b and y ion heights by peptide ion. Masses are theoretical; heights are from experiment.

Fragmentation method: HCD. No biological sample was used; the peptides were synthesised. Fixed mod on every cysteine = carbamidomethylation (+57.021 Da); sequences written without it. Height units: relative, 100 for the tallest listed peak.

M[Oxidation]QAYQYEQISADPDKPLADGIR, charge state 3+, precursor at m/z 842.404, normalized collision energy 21
175.119 2 y1
276.101 83 b2
345.224 21 y3
347.138 69 b3
371.216 2 y7^2
435.264 9 y8^2
510.202 23 b4
531.289 2 y5
541.304 33 y10^2
598.817 7 y11^2
634.336 4 y12^2
638.260 13 b5
677.852 17 y13^2
734.394 5 y14^2
741.425 7 y7
798.423 13 y15^2
801.324 5 b6
862.944 27 y16^2
869.520 3 y8
930.366 3 b7
944.476 53 y17^2
1008.505 49 y18^2
1058.425 3 b8
1081.600 9 y10
1090.037 100 y19^2
1125.556 98 y20^2
1171.509 4 b9
1189.585 4 y21^2
1444.605 5 b12

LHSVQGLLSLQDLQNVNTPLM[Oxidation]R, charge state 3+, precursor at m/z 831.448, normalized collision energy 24
175.119 8 y1
251.150 18 b2
322.154 6 y2
338.182 4 b3
368.211 2 b7^2
424.753 3 b8^2
435.238 2 y3
437.251 5 b4
468.269 3 b9^2
480.750 3 y8^2
524.811 3 b10^2
532.291 100 y4
544.779 7 y9^2
565.309 11 b5
588.840 4 b11^2
601.322 4 y10^2
622.331 5 b6
633.339 36 y5
646.354 38 b12^2
658.835 1 y11^2
702.896 9 b13^2
722.864 4 y12^2
735.415 28 b7
747.382 100 y6
766.925 12 b14^2
823.947 27 b15^2
846.450 28 y7
848.499 42 b8
873.481 44 b16^2
879.464 3 y15^2
930.502 8 b17^2
935.531 18 b9
960.493 50 y8
964.517 3 y17^2
981.026 22 b18^2
1028.546 1 y18^2
1048.615 11 b10
1088.552 30 y9
1176.674 12 b11
1201.636 6 y10
1291.700 16 b12
1316.663 12 y11
1404.785 12 b13
1444.721 5 y12
1532.843 6 b14
1646.886 2 b15
1745.954 2 b16

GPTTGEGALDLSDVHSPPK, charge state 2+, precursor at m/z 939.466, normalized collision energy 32
244.166 20 y2
256.129 24 b3
341.218 100 y3
428.250 40 y4
565.309 20 y5
979.521 28 y9
1094.548 34 y10
1207.632 33 y11
1278.669 21 y12
1335.690 60 y13
1450.681 22 b15
1464.733 16 y14
1521.754 26 y15
1537.713 29 b16

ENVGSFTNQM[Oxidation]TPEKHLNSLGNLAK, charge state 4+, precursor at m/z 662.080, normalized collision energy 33
147.113 35 y1
218.150 26 y2
244.093 100 b2
331.234 9 y3
343.161 11 b3
400.183 2 b4
445.277 3 y4
502.298 20 y5
533.804 18 y10^2
597.851 20 y11^2
599.649 4 y16^3
615.382 8 y6
637.663 16 y17^3
671.346 29 y18^3
702.414 22 y7
710.899 67 y13^2
715.341 9 b19^3
720.369 32 y19^3
749.379 17 y20^3
761.423 40 y14^2
768.386 43 y21^3
801.409 7 y22^3
816.457 40 y8
834.941 31 y15^2
898.970 15 y16^2
929.541 16 y9
955.991 28 y17^2
1006.515 22 y18^2
1066.600 14 y10
1420.791 7 y13

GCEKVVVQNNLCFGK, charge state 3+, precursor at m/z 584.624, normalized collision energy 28
147.113 7 y1
204.134 19 y2
218.059 18 b2
337.171 8 b6^2
347.102 7 b3
351.203 23 y3
369.684 2 y6^2
386.705 9 b7^2
426.705 3 y7^2
450.734 10 b8^2
475.197 7 b4
490.735 9 y8^2
507.755 6 b9^2
511.233 46 y4
540.269 5 y9^2
564.777 12 b10^2
574.265 32 b5
621.319 7 b11^2
624.317 37 y5
673.334 100 b6
703.385 8 y12^2
738.360 28 y6
767.906 23 y13^2
772.402 50 b7
852.403 57 y7
900.461 11 b8
980.462 17 y8
1014.504 3 b9
1079.530 5 y9
1128.547 2 b10